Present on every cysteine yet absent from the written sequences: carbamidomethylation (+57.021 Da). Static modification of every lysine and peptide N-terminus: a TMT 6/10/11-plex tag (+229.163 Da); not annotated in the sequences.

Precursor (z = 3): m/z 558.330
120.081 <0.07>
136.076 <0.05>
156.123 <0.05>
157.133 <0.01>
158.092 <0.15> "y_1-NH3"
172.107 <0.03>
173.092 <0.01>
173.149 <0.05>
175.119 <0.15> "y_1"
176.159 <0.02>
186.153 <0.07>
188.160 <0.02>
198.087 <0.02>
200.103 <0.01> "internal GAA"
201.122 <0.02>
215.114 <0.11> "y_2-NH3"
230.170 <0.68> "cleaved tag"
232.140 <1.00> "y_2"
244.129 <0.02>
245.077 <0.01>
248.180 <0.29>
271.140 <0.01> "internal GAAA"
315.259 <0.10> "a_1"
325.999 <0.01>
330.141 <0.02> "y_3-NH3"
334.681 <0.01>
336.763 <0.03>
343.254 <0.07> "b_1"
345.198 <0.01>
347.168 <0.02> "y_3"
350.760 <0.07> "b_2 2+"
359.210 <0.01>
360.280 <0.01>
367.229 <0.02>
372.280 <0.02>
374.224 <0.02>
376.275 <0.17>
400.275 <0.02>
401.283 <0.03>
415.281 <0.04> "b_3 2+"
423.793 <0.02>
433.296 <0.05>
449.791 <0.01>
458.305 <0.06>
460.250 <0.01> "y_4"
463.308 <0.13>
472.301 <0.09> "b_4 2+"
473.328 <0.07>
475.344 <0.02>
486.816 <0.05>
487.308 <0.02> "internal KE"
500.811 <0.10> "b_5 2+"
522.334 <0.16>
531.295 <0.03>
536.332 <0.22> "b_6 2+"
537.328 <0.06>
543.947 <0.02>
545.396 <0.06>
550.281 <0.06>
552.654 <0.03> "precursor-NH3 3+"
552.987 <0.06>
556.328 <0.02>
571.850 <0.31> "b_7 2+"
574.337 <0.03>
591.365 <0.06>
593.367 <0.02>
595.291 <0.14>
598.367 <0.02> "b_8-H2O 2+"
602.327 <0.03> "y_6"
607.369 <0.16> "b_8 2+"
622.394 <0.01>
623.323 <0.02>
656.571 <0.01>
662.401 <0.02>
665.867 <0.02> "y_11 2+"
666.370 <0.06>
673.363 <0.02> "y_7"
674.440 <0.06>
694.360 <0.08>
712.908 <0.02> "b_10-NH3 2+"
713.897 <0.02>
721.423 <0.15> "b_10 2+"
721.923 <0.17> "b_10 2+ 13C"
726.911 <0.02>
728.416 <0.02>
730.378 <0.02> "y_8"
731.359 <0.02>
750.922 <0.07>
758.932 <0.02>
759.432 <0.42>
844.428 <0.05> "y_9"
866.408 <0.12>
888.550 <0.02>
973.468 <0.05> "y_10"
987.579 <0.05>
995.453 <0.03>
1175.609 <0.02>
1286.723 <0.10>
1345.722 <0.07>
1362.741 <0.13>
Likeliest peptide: IKENGAAALDGR
Confidence: secure
Chemical formula: C66[13C]8H127N19[15N]2O22
Calculated monoisotopic mass: 1671.9674 Da
Explained intensity: 52%
Backbone bonds with an ion: 11 of 11
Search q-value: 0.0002
Order taken from the database: none

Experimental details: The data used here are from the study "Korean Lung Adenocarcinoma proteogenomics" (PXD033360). The sample was taken from Homo sapiens. Cleavage enzyme: trypsin. Fragmentation by HCD; spectra measured on Q Exactive.